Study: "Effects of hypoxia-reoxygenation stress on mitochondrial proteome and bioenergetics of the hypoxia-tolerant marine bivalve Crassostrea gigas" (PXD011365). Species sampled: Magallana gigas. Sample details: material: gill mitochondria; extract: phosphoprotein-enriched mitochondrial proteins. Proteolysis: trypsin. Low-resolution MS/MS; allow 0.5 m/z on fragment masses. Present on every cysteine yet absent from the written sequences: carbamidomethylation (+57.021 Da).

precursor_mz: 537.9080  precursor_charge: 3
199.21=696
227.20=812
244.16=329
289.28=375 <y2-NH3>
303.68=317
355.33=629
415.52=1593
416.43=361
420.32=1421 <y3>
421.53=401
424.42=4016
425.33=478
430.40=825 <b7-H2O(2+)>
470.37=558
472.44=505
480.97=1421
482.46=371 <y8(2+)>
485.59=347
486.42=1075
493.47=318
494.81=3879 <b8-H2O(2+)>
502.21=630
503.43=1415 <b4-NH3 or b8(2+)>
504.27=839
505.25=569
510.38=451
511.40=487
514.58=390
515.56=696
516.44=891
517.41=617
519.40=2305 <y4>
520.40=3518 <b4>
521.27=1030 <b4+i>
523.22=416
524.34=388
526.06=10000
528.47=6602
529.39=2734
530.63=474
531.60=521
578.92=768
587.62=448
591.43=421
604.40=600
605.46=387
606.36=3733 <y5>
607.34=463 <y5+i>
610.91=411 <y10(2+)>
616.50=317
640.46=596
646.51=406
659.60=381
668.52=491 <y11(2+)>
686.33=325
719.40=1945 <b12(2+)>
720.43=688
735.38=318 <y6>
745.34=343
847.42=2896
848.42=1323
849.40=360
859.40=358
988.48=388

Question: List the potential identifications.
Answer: EFDKENNESVNMR
Posterior probability: 99%

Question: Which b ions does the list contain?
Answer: b4 and b12.

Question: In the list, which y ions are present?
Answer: y3, y4, y5, y6, y8, y10 and y11.

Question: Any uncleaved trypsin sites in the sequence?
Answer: 1 left uncut: after K4.